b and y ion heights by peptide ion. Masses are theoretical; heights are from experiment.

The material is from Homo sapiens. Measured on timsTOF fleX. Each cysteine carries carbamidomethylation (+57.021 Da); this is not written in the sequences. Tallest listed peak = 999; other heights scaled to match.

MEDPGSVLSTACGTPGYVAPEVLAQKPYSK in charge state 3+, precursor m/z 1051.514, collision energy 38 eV
821.4516,99 (y7);
873.9749,504 (y16 2+);
953.0095,455 (y18 2+);
1017.4557,99 (b10);
1033.0248,485 (y19 2+);
1088.4928,218 (b11);
1119.0671,445 (y21 2+);
1162.5833,366 (y22 2+);
1162.6466,504 (y10);
1259.6995,999 (y11);
1330.7366,386 (y12);
1649.8898,99 (y15)

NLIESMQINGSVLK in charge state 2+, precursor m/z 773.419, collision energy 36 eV
730.4457,450 (y7);
816.3920,760 (b7);
858.5043,310 (y8);
929.4761,788 (b8);
989.5448,999 (y9);
1076.5769,900 (y10);
1205.6195,394 (y11);
1286.6409,676 (b12)

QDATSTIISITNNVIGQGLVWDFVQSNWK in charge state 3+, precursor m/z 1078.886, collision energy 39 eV
534.2671,180 (y4);
830.4254,426 (b8);
832.4150,172 (y14 2+);
888.9570,205 (y15 2+);
908.4625,328 (y7);
917.4575,197 (b9);
938.4912,188 (y16 2+);
995.5127,303 (y17 2+);
1023.4894,590 (y8);
1030.5415,237 (b10);
1052.5342,500 (y18 2+);
1103.0580,532 (y19 2+);
1131.5892,360 (b11);
1203.1161,999 (y21 2+);
1209.5687,631 (y9)

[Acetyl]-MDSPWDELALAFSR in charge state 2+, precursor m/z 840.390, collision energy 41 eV
659.2494,819 (b5);
903.3189,982 (b7);
906.5043,852 (y8);
1016.4030,720 (b8);
1021.5313,459 (y9);
1087.4401,360 (b9);
1200.5242,999 (b10);
1207.6106,229 (y10)

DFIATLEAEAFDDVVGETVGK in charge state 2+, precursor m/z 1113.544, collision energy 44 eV
790.3981,626 (b7);
861.4352,999 (b8);
903.4782,146 (y9);
990.4778,533 (b9);
1018.5051,719 (y10);
1061.5150,613 (b10);
1165.5735,146 (y11)

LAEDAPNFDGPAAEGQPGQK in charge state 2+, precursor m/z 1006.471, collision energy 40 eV
858.3992,250 (b8);
973.4261,270 (b9);
982.4952,541 (y10);
1030.4476,479 (b10);
1039.5167,999 (y11)

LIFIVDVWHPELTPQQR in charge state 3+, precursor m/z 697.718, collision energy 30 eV
753.3784,276 (y12 2+);
802.9126,539 (y13 2+);
859.4547,868 (y14 2+);
871.4632,145 (y7);
932.9889,999 (y15 2+);
968.5160,697 (y8);
986.5710,855 (b8);
989.5309,263 (y16 2+);
1105.5748,408 (y9)

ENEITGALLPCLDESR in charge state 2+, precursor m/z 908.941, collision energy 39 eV
828.4098,150 (b8);
876.3880,455 (y7);
941.4938,462 (b9);
989.4720,999 (y8);
1102.5562,449 (y9);
1173.5933,156 (y10)

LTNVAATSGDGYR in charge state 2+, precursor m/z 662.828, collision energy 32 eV
826.3690,298 (y8);
897.4061,313 (y9);
930.4527,999 (b10);
996.4745,820 (y10);
1110.5175,597 (y11);
1150.5375,209 (b12)

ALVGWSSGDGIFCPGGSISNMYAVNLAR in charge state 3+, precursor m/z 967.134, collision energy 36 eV
937.4924,999 (y8);
1043.5156,802 (b11);
1051.5353,971 (y9)

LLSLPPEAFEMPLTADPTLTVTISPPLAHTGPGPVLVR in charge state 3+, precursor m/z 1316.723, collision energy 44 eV
750.4396,232 (b7);
968.5452,674 (b9);
1032.5948,418 (y10);
1097.5878,128 (b10);
1112.1466,779 (y22 2+);
1216.7161,232 (y12);
1228.6282,999 (b11);
1312.2445,349 (y26 2+);
1313.7688,639 (y13)

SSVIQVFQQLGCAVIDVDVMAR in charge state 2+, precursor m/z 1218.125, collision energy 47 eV
805.3873,851 (y7);
889.4778,240 (b8);
918.4713,943 (y8);
1017.5364,999 (b9);
1017.5397,185 (y9);
1088.5769,204 (y10);
1130.6205,444 (b10);
1187.6418,314 (b11)

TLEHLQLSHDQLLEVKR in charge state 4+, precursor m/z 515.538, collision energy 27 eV
722.3832,169 (b6);
789.9517,630 (y13 2+);
829.4308,692 (b14 2+);
835.4672,738 (b7);
885.5516,430 (y7);
922.4993,492 (b8);
1000.5786,999 (y8)